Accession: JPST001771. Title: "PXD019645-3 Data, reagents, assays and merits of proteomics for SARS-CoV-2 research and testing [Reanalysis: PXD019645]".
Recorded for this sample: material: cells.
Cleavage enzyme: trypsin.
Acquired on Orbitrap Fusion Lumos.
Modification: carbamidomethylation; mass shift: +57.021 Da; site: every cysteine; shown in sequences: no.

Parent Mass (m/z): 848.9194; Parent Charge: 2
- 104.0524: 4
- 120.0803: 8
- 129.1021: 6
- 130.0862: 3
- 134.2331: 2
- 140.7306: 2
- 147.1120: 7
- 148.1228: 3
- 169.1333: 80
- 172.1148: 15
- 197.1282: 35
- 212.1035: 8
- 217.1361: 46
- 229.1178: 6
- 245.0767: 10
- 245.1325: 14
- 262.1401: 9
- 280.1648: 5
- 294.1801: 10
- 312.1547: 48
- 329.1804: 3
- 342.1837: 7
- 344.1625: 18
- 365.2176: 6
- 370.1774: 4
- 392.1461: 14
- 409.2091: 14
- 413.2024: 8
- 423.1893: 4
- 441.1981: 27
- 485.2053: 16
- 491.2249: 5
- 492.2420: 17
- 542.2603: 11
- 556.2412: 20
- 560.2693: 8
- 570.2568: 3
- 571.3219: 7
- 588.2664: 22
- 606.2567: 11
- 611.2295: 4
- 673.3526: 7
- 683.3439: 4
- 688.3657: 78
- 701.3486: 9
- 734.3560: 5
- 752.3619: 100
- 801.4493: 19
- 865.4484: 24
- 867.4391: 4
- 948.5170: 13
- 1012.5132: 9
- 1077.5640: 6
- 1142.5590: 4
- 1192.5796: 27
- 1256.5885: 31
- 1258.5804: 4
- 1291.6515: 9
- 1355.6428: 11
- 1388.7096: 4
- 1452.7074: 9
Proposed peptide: MLPVDEFLPVM(+15.99)FDK, firm, 99%
Calculated mass: 1695.8252 Da; Mass error: -0.6 ppm; Intensity explained: 70%; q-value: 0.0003
Peaks accounted for: 104.05 M immonium | 120.08 F immonium | 129.10 y1-H2O | 130.09 y1-NH3 | 147.11 y1 | 217.14 a2 | 245.13 b2 | 262.14 y2 | 312.15 int PVD | 342.18 b3 | 344.16 int PVM(+15.99) | 392.15 int DEF | 409.21 y3 | 441.20 int PVDE | 492.24 y4-CH4SO | 556.24 y4 | 588.27 int PVDEF | 606.26 int PVM(+15.99)FD | 688.37 y6-CH4SO | 701.35 int PVDEFL | 734.36 y6-H2O | 752.36 y6 | 801.45 y7-CH4SO | 865.45 y7 | 948.52 y8-CH4SO | 1012.51 y8 | 1077.56 y9-CH4SO | 1192.58 y10-CH4SO | 1256.59 y10 | 1291.65 y11-CH4SO | 1355.64 y11 | 1388.71 y12-CH4SO | 1452.71 y12